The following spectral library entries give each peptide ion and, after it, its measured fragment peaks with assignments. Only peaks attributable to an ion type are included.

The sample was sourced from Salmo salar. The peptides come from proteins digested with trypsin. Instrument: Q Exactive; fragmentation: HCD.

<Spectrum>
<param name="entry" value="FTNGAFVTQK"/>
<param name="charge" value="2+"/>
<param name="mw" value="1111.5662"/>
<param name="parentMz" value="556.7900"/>
<data>
  <Peak x="120.081" y="999" annotation="imm. F"/>
  <Peak x="129.066" y="18" annotation="int GA"/>
  <Peak x="129.102" y="64" annotation="y(1)-H2O"/>
  <Peak x="130.086" y="48" annotation="y(1)-NH3"/>
  <Peak x="147.113" y="61" annotation="y(1)"/>
  <Peak x="172.071" y="44" annotation="int NG"/>
  <Peak x="198.087" y="29" annotation="int TN-H2O"/>
  <Peak x="216.097" y="25" annotation="int TN"/>
  <Peak x="221.128" y="418" annotation="a(2)"/>
  <Peak x="230.114" y="66" annotation="int TQ"/>
  <Peak x="231.113" y="61" annotation="b(2)-H2O"/>
  <Peak x="243.110" y="91" annotation="int NGA"/>
  <Peak x="247.144" y="23" annotation="int FV"/>
  <Peak x="249.124" y="143" annotation="b(2)"/>
  <Peak x="255.108" y="17" annotation="int TNG-H2O"/>
  <Peak x="257.161" y="45" annotation="y(2)-H2O"/>
  <Peak x="258.144" y="87" annotation="y(2)-NH3"/>
  <Peak x="273.121" y="24" annotation="int TNG"/>
  <Peak x="275.171" y="51" annotation="y(2)"/>
  <Peak x="276.133" y="37" annotation="int GAF"/>
  <Peak x="345.156" y="29" annotation="b(3)-H2O"/>
  <Peak x="376.219" y="257" annotation="y(3)"/>
  <Peak x="390.174" y="26" annotation="int NGAF"/>
  <Peak x="457.279" y="18" annotation="y(4)-H2O"/>
  <Peak x="474.193" y="20" annotation="b(5)-NH3"/>
  <Peak x="475.289" y="92" annotation="y(4)"/>
  <Peak x="622.354" y="130" annotation="y(5)"/>
  <Peak x="693.390" y="25" annotation="y(6)"/>
  <Peak x="750.412" y="132" annotation="y(7)"/>
  <Peak x="847.428" y="58" annotation="y(8)-NH3"/>
  <Peak x="864.457" y="178" annotation="y(8)"/>
  <Peak x="965.491" y="51" annotation="y(9)"/>
</data>
</Spectrum>
Confidence: 99%